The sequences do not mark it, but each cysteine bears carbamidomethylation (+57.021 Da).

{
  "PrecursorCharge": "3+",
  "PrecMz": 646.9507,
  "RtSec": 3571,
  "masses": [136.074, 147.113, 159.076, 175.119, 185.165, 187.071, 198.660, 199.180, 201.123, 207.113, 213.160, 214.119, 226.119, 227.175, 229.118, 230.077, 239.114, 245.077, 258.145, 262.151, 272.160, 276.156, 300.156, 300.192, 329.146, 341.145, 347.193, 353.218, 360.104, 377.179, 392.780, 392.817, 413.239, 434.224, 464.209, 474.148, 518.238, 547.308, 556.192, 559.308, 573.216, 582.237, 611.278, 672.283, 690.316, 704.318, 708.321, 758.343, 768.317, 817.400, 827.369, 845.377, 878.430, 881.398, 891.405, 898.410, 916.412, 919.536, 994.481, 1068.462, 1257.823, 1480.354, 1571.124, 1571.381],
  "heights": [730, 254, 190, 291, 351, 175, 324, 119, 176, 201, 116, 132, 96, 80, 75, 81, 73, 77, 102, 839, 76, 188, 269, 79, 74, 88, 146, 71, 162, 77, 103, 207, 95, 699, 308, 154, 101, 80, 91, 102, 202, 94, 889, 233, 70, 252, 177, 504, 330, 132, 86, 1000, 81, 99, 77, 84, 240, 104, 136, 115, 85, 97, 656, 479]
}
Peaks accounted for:
175.119: y1 +R
262.151: y2 +S
377.179: y3 +D
464.209: y4 +S
611.278: y5 +F
758.343: y6 +F
845.377: y7 +S
916.412: y8 +A
214.119: b2 +VN
329.146: b3 +D
573.216: b5 +ED
672.283: b6 +V
827.369: y7-H2O
898.410: y8-H2O
556.192: b5-NH3
159.076: internal-AS
230.077: internal-ND
245.077: internal-DE
360.104: internal-DED
474.148: internal-NDED
136.074: imm(Y)
Proposed peptides:
* VNDEDVYSTASFFSDSR (confidence 99%)
Elemental formula: C83H119N21O33
Theoretical neutral mass: 1937.8279 Da
Precursor error: +1.2 ppm
Backbone bonds with an ion: 12 of 16
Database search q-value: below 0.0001
Organism: Schistosoma mansoni
Measured neutral mass: 1937.830 Da
Order not shown by the fragments: V1-N2, E4-D5, Y7-T9

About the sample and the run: organism=Schistosoma mansoni. Conditions of this sample: material: esophageal fragment; time: adult, 45 days after mouse infection. The sample was digested using trypsin.